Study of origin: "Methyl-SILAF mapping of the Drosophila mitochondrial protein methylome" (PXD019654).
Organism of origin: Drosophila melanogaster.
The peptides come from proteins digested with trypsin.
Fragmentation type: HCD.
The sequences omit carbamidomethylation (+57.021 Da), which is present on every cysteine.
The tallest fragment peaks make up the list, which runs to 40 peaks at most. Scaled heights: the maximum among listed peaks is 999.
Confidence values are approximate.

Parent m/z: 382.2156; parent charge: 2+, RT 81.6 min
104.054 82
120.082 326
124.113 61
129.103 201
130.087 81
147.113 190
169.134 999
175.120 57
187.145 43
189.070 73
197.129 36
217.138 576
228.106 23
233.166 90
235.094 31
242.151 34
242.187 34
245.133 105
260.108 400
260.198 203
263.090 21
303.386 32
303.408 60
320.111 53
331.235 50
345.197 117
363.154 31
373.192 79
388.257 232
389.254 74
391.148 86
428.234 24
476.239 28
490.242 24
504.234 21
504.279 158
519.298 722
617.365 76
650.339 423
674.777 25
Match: LMMGALK (confident, 99%)
Formula: C33H62N8O8S2 | Matched intensity: 62% | Observed mass: 762.417 Da | Residues the ladder does not order: none
Peaks accounted for: 147.113 (y1), 260.198 (y2), 331.235 (y3), 388.257 (y4), 519.298 (y5), 650.339 (y6), 245.133 (b2), 504.234 (b5), 129.103 (y1-H2O), 130.087 (y1-NH3), 242.187 (y2-H2O), 217.138 (a2), 476.239 (a5), 189.070 (MG internal), 235.094 (MM-CO internal), 242.151 (GAL internal), 260.108 (MGA internal), 263.090 (MM internal), 320.111 (MMG internal), 373.192 (MGAL internal), 391.148 (MMGA internal), 104.054 (Imm-M)